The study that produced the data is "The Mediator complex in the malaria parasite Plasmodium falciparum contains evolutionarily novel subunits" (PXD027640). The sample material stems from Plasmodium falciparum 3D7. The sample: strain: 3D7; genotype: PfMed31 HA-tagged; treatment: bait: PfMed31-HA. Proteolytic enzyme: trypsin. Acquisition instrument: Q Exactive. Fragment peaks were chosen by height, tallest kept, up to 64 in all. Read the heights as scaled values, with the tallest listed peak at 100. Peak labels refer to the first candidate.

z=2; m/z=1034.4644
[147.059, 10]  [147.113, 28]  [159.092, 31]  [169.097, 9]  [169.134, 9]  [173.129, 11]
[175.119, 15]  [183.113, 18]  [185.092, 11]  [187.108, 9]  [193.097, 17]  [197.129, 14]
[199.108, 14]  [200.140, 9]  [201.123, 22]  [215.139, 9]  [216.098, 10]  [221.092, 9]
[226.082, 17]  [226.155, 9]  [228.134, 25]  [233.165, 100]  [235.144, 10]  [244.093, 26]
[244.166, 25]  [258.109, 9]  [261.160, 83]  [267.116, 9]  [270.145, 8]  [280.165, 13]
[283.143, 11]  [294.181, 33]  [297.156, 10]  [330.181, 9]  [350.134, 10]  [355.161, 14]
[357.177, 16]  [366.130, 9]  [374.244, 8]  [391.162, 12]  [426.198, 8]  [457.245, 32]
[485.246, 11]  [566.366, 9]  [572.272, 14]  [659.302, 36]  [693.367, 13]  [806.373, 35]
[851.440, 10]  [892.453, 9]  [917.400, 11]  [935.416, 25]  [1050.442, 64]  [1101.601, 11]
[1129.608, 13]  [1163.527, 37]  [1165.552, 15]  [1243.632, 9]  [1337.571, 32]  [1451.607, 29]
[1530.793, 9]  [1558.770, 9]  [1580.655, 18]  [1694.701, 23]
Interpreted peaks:
147.113	y1+
294.181	y2+
457.245	y3+
572.272	y4+
659.302	y5+
806.373	y6+
935.416	y7+
1050.442	y8+
1163.527	y9+
1337.571	y10+
1451.607	y11+
1580.655	y12+
1694.701	y13+
261.160	b2+
374.244	b3+
917.400	y7-H2O+
233.165	a2+
200.140	internal LN-CO
216.098	internal NE-CO
226.082	internal NE-H2O
228.134	internal LN
244.093	internal NE
350.134	internal FSD
357.177	internal LNE
366.130	internal SDY
Best match: FLLNENC[+71.0371]IDEFSDYFK
Estimated confidence: 90%
Mods: propionamide on C7
Chemical formula: C95H134N20O30S
Calculated mass: 2066.9295 Da
Precursor error: -7.4 ppm
Intensity explained: 61%
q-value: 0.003
Protein's organism: Plasmodium falciparum
Measured neutral mass: 2066.914 Da